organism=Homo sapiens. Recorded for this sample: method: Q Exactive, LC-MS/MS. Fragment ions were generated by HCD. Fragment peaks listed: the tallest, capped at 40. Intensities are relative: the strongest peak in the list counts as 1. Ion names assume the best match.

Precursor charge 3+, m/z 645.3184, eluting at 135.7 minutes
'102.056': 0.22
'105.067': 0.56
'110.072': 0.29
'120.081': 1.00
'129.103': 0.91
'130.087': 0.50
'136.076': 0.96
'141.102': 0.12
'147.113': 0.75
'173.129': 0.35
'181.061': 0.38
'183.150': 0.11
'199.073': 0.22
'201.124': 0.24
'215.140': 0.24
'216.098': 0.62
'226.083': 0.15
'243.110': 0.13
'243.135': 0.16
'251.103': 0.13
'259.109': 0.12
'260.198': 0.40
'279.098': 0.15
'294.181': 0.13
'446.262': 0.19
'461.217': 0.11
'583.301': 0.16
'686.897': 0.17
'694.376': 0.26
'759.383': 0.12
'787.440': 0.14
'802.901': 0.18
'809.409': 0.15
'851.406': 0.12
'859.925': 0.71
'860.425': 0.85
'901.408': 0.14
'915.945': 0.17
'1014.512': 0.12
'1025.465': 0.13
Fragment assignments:
147.113  y1 +K
260.198  y2 +L
446.262  y4 +GE
694.376  y6 +TF
809.409  y7 +D
759.383  y12++
802.901  y13++ +S
859.925  y14++ +N
216.098  b2 +SQ
129.103  y1-H2O
130.087  y1-NH3
851.406  y14-NH3++
199.073  b2-NH3
215.140  int. IE-CO
243.110  int. QN
243.135  int. IE
251.103  int. YD-CO
279.098  int. YD
102.056  E immonium
120.081  F immonium
136.076  Y immonium
860.425  y14++ isotope
Peptide candidates:
* SQNSFRIEYDTFGELK: secure
Error: +6.0 ppm | Bond coverage: 8 of 15